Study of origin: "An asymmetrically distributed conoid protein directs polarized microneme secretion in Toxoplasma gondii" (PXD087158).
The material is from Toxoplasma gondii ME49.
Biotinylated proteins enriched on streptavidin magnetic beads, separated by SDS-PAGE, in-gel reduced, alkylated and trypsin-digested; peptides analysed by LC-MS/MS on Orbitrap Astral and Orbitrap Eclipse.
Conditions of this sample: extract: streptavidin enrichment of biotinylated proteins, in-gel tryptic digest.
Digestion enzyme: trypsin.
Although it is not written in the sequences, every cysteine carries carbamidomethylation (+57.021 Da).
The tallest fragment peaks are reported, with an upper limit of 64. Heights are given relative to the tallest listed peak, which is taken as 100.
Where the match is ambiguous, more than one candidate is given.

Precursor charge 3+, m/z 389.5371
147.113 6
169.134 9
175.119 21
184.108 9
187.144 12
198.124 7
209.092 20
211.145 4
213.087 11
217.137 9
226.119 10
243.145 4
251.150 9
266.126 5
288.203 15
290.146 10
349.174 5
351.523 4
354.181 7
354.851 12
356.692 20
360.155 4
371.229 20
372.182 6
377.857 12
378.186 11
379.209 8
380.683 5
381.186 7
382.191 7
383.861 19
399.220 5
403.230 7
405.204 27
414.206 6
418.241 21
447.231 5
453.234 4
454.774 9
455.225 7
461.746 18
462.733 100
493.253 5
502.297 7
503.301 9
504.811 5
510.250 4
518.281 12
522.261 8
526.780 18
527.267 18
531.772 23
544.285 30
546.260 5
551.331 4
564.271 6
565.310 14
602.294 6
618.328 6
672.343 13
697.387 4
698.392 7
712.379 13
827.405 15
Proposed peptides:
#1 NKPDFFKDR	0.99
Modified residues: none | Error: +1.3 ppm | Matched intensity: 44% | Bond coverage: 8 of 8
Peak identities: 175.119 is y1, 213.087 is PD internal, 226.119 is b2-NH3, 243.145 is b2, 290.146 is y2, 351.523 is y8+++, 356.692 is y5++, 360.155 is PDF internal, 383.861 is precursor-NH3+++, 405.204 is y6-H2O++, 414.206 is y6++, 418.241 is y3, 455.225 is b4, 462.733 is y7++, 526.780 is y8++, 565.310 is y4, 602.294 is b5, 712.379 is y5, 827.405 is y6